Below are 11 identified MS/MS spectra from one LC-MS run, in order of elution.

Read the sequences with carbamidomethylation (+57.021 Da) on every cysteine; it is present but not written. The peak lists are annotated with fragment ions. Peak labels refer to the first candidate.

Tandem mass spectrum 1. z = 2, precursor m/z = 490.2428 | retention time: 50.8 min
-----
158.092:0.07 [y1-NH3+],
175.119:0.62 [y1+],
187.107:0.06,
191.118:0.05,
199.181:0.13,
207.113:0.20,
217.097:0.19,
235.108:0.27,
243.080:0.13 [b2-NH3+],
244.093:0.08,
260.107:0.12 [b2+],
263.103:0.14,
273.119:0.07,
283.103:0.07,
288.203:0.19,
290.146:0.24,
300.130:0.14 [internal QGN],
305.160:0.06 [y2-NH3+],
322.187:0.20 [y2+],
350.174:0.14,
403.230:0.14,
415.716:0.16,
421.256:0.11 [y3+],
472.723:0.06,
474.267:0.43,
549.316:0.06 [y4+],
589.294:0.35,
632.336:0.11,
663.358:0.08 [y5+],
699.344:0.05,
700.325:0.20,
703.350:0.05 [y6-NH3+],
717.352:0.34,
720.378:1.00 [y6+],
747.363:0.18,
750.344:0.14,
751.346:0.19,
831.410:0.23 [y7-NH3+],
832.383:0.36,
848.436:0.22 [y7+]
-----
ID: MQGNQVFR 99%
Monoisotopic mass: 978.4705 Da
Precursor mass error: +0.5 ppm
Matched intensity: 41%
Bond coverage: 7 of 7
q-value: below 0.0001
Further peaks fit a co-eluting peptide: FDQDAIDR (2+), giving b2+ 263.10, y2+ 290.15, y3+ 403.23, y4+ 474.27, y5+ 589.29, y6+ 717.35, y7+ 832.38

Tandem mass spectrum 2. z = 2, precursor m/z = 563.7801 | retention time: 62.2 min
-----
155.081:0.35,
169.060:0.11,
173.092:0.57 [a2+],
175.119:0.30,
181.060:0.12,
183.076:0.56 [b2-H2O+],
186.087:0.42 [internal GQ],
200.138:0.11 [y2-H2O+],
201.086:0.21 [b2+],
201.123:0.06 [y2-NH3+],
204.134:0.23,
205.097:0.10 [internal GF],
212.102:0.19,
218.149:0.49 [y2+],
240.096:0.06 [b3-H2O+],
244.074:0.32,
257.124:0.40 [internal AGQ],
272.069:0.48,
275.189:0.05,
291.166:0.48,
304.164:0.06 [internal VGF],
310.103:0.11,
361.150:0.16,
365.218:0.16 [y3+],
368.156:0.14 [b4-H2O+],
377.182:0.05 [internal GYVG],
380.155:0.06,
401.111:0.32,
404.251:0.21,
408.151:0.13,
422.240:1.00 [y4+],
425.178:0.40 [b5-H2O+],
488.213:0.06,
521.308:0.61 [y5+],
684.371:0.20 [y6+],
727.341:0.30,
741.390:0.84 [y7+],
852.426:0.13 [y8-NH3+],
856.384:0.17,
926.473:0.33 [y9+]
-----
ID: EAGQGYVGFAK 99%
Monoisotopic mass: 1125.5455 Da
Precursor mass error: +0.2 ppm
Matched intensity: 62%
Bond coverage: 7 of 10
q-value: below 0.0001

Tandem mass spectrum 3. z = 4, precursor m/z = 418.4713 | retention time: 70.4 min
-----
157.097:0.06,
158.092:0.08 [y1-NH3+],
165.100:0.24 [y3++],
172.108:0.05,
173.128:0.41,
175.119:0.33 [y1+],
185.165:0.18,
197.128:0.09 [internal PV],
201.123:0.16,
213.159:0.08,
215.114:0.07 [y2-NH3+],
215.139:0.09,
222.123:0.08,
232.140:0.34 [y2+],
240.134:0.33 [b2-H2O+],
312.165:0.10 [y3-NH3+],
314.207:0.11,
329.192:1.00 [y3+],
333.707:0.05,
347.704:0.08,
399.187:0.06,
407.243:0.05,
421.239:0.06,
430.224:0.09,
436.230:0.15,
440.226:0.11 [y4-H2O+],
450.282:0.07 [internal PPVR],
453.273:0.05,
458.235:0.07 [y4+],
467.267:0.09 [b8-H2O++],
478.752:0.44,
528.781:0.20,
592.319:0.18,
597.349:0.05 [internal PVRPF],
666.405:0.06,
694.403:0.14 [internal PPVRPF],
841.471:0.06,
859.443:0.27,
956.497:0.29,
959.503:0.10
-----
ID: EKPPVRPFFDEPGR 90%
Monoisotopic mass: 1669.8576 Da
Precursor mass error: -0.9 ppm
Matched intensity: 48%
Bond coverage: 4 of 13
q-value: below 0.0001

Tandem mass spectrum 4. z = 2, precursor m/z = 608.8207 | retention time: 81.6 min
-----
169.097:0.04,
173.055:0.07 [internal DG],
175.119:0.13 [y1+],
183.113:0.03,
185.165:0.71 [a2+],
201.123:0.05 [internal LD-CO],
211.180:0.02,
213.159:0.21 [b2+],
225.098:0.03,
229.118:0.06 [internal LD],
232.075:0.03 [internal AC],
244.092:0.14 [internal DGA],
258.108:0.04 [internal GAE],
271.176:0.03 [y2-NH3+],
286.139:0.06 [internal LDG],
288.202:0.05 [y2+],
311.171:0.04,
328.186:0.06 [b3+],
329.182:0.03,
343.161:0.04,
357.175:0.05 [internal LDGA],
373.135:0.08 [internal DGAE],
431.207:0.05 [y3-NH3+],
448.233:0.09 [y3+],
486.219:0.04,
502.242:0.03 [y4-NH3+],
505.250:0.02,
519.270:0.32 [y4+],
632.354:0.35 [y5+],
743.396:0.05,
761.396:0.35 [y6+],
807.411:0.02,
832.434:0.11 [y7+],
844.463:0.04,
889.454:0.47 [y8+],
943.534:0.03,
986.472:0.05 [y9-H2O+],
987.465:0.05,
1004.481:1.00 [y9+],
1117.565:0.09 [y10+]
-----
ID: VLDGAEIACIR 99%
Monoisotopic mass: 1215.6282 Da
Precursor mass error: -1.1 ppm
Matched intensity: 91%
Bond coverage: 10 of 10
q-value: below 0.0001

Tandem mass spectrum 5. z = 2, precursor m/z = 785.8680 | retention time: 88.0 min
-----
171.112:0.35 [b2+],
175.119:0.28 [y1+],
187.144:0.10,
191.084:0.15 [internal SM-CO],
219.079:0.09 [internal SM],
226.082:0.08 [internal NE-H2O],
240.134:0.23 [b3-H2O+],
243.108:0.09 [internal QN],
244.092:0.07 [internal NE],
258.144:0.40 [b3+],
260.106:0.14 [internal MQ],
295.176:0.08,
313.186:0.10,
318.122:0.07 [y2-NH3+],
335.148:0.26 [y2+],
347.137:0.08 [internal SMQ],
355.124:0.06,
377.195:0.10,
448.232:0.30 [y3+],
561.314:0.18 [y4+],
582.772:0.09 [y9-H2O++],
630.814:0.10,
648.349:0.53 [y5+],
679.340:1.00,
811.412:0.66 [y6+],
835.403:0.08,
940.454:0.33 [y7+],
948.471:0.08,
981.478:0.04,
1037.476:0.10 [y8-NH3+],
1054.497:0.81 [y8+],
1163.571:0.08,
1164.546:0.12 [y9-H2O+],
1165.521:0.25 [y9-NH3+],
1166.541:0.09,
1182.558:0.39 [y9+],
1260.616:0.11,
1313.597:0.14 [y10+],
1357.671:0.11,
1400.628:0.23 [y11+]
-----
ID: VASMQNEYSLLCR 99%
Monoisotopic mass: 1569.7279 Da
Precursor mass error: -4.1 ppm
Matched intensity: 75%
Bond coverage: 11 of 12
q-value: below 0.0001
Further peaks fit a co-eluting peptide: TLPPSQIETIDMAR (2+), giving y3+ 377.20, y10+ 1163.57, y11+ 1260.62, y12+ 1357.67

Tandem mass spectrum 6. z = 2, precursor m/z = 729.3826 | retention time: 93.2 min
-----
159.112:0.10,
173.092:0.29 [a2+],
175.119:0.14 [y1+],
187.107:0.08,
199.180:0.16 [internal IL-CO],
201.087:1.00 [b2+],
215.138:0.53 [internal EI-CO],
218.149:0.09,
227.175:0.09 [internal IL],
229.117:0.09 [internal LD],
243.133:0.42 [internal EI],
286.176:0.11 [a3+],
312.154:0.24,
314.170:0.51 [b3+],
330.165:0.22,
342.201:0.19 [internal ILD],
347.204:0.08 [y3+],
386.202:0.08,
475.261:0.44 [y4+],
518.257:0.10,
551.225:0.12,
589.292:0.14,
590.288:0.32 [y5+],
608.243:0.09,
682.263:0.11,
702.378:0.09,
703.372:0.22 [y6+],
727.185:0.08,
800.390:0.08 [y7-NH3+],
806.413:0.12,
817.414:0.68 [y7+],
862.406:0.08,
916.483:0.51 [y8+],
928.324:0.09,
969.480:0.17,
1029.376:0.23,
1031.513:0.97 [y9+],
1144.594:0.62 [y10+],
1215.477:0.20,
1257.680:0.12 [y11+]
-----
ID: AEILDVNLDQATR 99%
Monoisotopic mass: 1456.7522 Da
Precursor mass error: -1.0 ppm
Matched intensity: 76%
Bond coverage: 10 of 12
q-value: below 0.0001

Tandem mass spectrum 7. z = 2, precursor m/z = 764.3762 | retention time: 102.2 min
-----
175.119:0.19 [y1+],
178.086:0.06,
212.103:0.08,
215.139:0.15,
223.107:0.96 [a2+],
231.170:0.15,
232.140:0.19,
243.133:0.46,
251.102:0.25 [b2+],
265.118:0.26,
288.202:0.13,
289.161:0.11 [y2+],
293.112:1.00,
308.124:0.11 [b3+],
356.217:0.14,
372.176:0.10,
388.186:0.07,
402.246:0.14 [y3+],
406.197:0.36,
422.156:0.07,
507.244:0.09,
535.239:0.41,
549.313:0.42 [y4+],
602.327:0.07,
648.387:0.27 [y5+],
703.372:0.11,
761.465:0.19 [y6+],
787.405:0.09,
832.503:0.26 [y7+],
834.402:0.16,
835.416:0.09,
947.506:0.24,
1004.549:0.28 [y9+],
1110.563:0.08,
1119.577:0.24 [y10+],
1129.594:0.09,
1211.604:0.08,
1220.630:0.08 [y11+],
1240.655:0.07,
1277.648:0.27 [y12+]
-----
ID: SYGTDGDALVFLNR 99%
Monoisotopic mass: 1526.7365 Da
Precursor mass error: +0.9 ppm
Matched intensity: 44%
Bond coverage: 11 of 13
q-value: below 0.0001

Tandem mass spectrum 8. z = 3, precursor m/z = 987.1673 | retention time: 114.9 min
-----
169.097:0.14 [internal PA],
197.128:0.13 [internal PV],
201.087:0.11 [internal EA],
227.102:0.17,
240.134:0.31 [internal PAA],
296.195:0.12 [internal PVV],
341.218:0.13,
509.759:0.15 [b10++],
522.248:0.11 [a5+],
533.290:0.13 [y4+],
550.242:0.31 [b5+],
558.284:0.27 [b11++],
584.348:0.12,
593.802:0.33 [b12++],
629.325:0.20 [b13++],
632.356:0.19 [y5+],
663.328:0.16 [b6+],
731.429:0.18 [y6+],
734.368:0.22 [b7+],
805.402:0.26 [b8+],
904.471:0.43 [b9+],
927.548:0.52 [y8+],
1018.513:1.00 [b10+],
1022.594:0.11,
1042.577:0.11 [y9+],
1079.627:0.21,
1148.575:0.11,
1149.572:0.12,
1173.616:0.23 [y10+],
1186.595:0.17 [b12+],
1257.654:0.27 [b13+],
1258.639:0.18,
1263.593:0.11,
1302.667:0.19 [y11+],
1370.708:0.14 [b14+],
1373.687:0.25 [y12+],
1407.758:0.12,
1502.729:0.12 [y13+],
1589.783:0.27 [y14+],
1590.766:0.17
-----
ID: [Gln->pyro-Glu]-QVAMHIAAVNPAALSEAEMDPVVVEKEK 99%
Monoisotopic mass: 2958.4831 Da
Precursor mass error: -1.0 ppm
Matched intensity: 82%
Bond coverage: 19 of 27
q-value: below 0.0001
Further peaks fit a co-eluting peptide: LAGVILNDVGPVIEPAGIAR (2+), giving b4+ 341.22, y6+ 584.35, y10+ 1022.59, y14+ 1407.76

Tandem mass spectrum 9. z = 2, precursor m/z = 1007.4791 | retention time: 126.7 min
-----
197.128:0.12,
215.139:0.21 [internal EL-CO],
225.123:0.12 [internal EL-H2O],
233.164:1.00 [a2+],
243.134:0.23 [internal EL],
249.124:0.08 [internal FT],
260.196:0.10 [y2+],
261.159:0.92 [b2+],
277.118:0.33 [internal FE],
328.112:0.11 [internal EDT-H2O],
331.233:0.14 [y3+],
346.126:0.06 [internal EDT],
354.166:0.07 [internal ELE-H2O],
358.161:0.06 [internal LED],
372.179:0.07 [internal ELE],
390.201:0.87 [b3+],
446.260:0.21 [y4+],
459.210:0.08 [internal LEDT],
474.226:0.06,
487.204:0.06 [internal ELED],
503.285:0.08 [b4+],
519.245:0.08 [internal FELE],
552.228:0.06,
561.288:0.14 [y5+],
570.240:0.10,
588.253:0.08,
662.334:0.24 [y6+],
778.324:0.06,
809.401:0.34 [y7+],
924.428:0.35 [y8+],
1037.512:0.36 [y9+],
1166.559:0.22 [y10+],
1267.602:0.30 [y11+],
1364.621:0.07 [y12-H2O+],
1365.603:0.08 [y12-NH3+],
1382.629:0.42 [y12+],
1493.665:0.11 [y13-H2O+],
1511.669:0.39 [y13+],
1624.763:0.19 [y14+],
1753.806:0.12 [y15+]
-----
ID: LFELEDTELDFTDDALK 99%
Monoisotopic mass: 2012.9466 Da
Precursor mass error: -1.5 ppm
Matched intensity: 95%
Bond coverage: 14 of 16
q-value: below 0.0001

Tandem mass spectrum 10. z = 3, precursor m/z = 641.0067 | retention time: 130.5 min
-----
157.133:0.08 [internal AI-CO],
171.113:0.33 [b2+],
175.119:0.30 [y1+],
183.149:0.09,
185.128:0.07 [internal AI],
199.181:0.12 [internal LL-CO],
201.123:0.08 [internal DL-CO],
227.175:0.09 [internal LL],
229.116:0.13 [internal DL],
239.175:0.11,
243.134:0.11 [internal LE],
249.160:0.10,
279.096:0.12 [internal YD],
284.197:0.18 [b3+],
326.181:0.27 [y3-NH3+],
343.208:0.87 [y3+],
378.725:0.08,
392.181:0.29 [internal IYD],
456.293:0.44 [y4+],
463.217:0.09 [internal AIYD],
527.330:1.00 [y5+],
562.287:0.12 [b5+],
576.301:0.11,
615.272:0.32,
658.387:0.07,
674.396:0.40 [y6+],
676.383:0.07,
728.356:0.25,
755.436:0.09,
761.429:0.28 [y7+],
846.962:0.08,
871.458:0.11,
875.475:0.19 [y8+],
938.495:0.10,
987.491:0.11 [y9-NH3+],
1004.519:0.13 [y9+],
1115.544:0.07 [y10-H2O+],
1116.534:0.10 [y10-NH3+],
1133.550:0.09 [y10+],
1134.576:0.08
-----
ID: VAIYDLLEENSFALPAR 99%
Monoisotopic mass: 1919.9993 Da
Precursor mass error: -0.5 ppm
Matched intensity: 78%
Bond coverage: 12 of 16
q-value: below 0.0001

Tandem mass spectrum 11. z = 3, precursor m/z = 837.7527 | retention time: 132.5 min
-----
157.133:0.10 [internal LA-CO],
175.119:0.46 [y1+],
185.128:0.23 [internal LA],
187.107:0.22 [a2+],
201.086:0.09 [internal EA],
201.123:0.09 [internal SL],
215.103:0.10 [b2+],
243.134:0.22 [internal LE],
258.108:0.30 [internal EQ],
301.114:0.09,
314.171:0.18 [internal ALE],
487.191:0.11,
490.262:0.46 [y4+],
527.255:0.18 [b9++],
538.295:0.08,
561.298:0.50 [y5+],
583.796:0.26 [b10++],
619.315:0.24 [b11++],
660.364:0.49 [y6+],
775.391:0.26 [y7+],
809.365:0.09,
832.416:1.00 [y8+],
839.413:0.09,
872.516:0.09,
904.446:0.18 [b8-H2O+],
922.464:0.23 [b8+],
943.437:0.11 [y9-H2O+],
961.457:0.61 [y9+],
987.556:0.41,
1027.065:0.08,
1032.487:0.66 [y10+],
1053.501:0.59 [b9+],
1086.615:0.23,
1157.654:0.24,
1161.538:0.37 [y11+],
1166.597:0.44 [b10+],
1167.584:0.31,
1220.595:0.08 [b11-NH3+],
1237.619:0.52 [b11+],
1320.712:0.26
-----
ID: DVEQLHSLMLALEAEGDVASVER 99%
Monoisotopic mass: 2510.2323 Da
Precursor mass error: +1.6 ppm
Matched intensity: 82%
Bond coverage: 14 of 22
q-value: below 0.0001

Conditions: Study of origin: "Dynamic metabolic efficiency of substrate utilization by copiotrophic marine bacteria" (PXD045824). The study covers Alteromonas macleodii and Ruegeria pomeroyi DSS-3. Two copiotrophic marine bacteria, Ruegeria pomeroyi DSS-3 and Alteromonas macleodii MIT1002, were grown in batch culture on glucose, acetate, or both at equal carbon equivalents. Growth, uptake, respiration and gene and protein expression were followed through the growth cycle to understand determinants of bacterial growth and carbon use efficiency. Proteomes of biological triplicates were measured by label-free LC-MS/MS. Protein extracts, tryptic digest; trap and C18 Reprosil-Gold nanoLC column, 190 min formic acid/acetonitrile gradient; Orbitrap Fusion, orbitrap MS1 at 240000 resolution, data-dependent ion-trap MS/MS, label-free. Experimental condition: strain: DSS-3; material: cells; medium: acetate. Peptides were produced with trypsin as the protease. The measurements were made on Orbitrap Fusion.